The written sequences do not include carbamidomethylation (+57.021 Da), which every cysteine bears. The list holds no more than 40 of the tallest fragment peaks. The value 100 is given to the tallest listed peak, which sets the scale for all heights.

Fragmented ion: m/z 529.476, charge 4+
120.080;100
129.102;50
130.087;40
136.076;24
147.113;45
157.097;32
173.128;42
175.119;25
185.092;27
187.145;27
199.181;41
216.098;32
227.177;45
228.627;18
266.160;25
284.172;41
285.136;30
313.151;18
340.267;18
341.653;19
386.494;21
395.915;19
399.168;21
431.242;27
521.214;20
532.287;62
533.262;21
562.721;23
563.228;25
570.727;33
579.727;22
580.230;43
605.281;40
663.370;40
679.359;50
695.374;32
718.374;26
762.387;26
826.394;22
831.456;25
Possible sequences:
  PSQM(+15.99)EHAMETMM(+15.99)FTFHK (confidence 0.60)
  PSQMEHAM(+15.99)ETMM(+15.99)FTFHK (confidence 0.20)
  PSQMEHAMETM(+15.99)M(+15.99)FTFHK (confidence 0.15)
  PSQM(+15.99)EHAMETM(+15.99)MFTFHK (confidence 0.05)
Positional isomers that this scan does not fully resolve.
From protein: Protein S100-A10 (S100A10, P60903) | Protein positions: 2-18 | Taxon: Homo sapiens | Observed mass: 2113.875 Da
Fragment matches for the first candidate:
120.080;100 "imm(F)"
129.102;50 "y1-H2O"
130.087;40 "y1-NH3"
136.076;24 "?"
147.113;45 "y1"
157.097;32 "a2"
173.128;42 "?"
175.119;25 "?"
185.092;27 "b2"
187.145;27 "?"
199.181;41 "?"
216.098;32 "SQ internal"
227.177;45 "?"
228.627;18 "?"
266.160;25 "y2-H2O"
284.172;41 "y2"
285.136;30 "FH internal"
313.151;18 "b3"
340.267;18 "?"
341.653;19 "?"
386.494;21 "?"
395.915;19 "?"
399.168;21 "b7(2+)"
431.242;27 "y3"
521.214;20 "?"
532.287;62 "y4"
533.262;21 "?"
562.721;23 "?"
563.228;25 "?"
570.727;33 "b10-H2O(2+)"
579.727;22 "b10(2+)"
580.230;43 "?"
605.281;40 "?"
663.370;40 "?"
679.359;50 "y5"
695.374;32 "?"
718.374;26 "?"
762.387;26 "?"
826.394;22 "y6"
831.456;25 "?"

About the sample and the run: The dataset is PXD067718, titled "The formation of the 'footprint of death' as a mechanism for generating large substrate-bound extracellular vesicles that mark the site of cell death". Source species: Homo sapiens. Recorded for this sample: strain: A431; treatment: BH3-mimetic cocktail (ABT-737 plus S63845); dose: 2.5 µM ABT-737, 0.5 µM S63845. Proteins were subjected to digestion with trypsin. MS instrument: Orbitrap Eclipse | fragmentation: HCD.